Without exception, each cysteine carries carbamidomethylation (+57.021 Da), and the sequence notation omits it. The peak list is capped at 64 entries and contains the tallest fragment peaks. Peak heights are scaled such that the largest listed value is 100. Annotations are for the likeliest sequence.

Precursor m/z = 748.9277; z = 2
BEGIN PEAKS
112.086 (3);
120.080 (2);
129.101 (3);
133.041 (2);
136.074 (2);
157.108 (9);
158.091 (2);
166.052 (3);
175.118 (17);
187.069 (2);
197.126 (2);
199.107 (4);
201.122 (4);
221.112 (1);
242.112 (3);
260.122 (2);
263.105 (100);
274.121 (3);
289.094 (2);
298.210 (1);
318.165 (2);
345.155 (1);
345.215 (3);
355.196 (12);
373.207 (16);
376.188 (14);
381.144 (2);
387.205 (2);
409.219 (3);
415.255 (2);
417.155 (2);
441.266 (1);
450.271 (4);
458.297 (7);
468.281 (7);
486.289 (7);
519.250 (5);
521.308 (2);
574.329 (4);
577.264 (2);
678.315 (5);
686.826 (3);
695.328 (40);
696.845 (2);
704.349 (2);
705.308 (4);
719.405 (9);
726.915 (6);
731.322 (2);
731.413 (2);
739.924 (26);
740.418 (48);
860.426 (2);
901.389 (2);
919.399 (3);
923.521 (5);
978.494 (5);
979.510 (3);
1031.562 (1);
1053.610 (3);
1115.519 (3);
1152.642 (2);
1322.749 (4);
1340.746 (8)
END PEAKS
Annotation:
  112.086 immonium R-NH3
  157.108 y1-H2O
  158.091 y1-NH3
  175.118 y1
  468.281 internal PLVGT
  574.329 y5
  739.924 prec-H2O²⁺
  740.418 prec-NH3²⁺
  923.521 b9
  1031.562 y10
  1152.642 b11
  1322.749 b13
  1340.746 y13
Sequence: RPLVGTGLETQVAR
ID confidence: possible, 55%
Other candidates: none close

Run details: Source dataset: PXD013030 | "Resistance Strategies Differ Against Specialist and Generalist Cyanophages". Sample conditions: organism: Synechococcus; treatment: cyanophage infection. Digestion: trypsin. The instrument was Q Exactive, and the fragmentation method was HCD.